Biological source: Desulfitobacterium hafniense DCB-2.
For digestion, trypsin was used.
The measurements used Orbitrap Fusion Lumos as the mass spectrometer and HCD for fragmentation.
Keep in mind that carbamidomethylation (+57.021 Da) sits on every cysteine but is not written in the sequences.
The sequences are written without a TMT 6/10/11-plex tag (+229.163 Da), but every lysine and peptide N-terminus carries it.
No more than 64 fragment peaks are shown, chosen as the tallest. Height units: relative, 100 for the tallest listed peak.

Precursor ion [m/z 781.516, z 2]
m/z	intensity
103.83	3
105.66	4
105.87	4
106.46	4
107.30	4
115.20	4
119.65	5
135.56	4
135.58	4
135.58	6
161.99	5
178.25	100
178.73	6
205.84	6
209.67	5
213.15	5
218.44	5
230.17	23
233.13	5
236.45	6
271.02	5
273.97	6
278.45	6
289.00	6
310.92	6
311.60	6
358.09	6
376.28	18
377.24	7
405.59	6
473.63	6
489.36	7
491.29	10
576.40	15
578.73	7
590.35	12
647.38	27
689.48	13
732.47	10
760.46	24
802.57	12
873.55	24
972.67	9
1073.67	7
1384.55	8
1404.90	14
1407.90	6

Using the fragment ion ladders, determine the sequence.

A precursor at m/z 781.516 with charge 2+ means a neutral mass of 1561.017 Da.

The y series goes from the C-terminus, and its starting value is water plus a proton (19.018):
y1 376.28: +357.26 = K(+229.16)
y2 489.36: +113.08 = L/I
y3 576.40: +87.04 = S
y4 689.48: +113.08 = L/I
y5 802.57: +113.09 = L/I
y7 972.67: +170.10 = tentatively A + V, or G + L/I, order unknown
From the last y ion to the intact peptide (MH+): 589.35 = an unread stretch

b ions in order from the N-terminus, measured from a proton (1.007):
b1 377.24: +376.23 = F with the terminal +229.16
b(n) 491.29: +114.05 = perhaps N, or G + G
b(n) 590.35: +99.06 = V
b(n) 647.38: +57.03 = G
b(n) 760.46: +113.08 = L/I
b(n) 873.55: +113.09 = L/I
b(n) 1073.67: +200.12 = tentatively L/I + S, or T + V, order unknown
Delta mass, final b ion to full peptide (MH+ minus water): 470.34 = tentatively K(+229.16) + L/I, order unknown

So far the sequence reads F(114.05 Da)VGLLLSLK, with masses in place of the unread parts. Each L may be isoleucine.

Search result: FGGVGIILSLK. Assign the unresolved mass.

GG weighs 114.043, for the gap of 114.05.
Its calculated mass is 1561.001 Da, and the precursor gives 1561.017.

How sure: near certain, 99%
Fragment matches: 230.17 -> intact tag | 376.28 -> y1 | 377.24 -> b1 | 489.36 -> y2 | 491.29 -> b3 | 576.40 -> y3 | 590.35 -> b4 | 647.38 -> b5 | 689.48 -> y4 | 732.47 -> a6 | 760.46 -> b6 | 802.57 -> y5 | 873.55 -> b7 | 972.67 -> y7 | 1073.67 -> b9